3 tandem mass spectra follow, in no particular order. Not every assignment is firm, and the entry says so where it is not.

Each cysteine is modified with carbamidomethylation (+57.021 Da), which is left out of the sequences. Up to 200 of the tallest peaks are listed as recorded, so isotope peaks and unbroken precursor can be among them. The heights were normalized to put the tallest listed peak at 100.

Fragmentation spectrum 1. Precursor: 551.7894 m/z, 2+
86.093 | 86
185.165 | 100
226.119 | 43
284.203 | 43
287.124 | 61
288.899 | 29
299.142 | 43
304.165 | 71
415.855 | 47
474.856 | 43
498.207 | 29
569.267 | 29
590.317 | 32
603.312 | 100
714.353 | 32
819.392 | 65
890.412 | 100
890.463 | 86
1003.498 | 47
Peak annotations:
ion	m/z
y2 +ER	304.165
y5 +LGE	603.312
y7 +SE	819.392
y8 +A	890.412
y9 +I	1003.498
b3 +VIA	284.203
y6-18	714.353
a2	185.165
immonium L/I	86.093
Sequence: VIASELGEER
Assignment confidence: very strong, 99%
Mods: none

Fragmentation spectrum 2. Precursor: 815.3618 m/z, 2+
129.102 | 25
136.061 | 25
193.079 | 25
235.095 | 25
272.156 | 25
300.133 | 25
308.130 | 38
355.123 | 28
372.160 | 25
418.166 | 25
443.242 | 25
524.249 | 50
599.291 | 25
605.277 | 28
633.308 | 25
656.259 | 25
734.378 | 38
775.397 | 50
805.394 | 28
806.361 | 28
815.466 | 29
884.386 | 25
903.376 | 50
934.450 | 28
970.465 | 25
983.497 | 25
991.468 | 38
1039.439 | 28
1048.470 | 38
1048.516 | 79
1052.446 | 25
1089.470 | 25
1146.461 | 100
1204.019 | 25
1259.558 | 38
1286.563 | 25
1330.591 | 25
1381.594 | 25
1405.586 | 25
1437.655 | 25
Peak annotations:
ion	m/z
y9	903.376
y10 +W	1089.470
y11 +G	1146.461
y12 +L	1259.558
y13 +A	1330.591
b3 +QGN	300.133
b10	970.465
y7-98	633.308
y9-98	805.394
y10-98	991.468
y11-98	1048.516
b6-17	524.249
parent-18(2+)	806.361
Sequence: QGNALGWATAGGS(+79.97)GFR
Assignment confidence: strong, 85%
Mods: phosphorylation on S13

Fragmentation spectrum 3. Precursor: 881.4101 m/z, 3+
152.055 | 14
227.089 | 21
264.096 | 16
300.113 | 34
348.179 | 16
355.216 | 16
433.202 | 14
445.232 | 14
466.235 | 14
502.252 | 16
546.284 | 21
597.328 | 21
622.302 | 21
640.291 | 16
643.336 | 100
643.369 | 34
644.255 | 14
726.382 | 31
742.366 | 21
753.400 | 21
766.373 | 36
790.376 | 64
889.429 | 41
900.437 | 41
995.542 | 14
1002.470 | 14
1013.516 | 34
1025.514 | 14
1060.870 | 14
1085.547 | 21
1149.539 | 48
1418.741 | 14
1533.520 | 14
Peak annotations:
ion	m/z
y5	546.284
y6 +P	643.336
y7 +M(+15.99)	790.376
y8 +V	889.429
y8(2+)	445.232
y10 +EM	1149.539
y14(2+)	766.373
y7-64	726.382
y9-18	1002.470
b3-98	300.113
b9-98	900.437
b10-98	1013.516
Sequence: T(+79.97)TDVTGTIELPEGVEMVM(+15.99)PGDNIK
Assignment confidence: very weak, 35%
Also possible: TT(+79.97)DVTGTIELPEGVEMVM(+15.99)PGDNIK [very weak, 25%]; TTDVT(+79.97)GTIELPEGVEMVM(+15.99)PGDNIK [very weak, 15%]; TTDVTGT(+79.97)IELPEGVEMVM(+15.99)PGDNIK [very weak, 15%]
These differ only in where the modification sits.

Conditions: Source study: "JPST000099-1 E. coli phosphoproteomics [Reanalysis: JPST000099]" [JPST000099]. Origin (species): Escherichia coli. Digestion was done with trypsin. Analysis was carried out on TripleTOF 5600.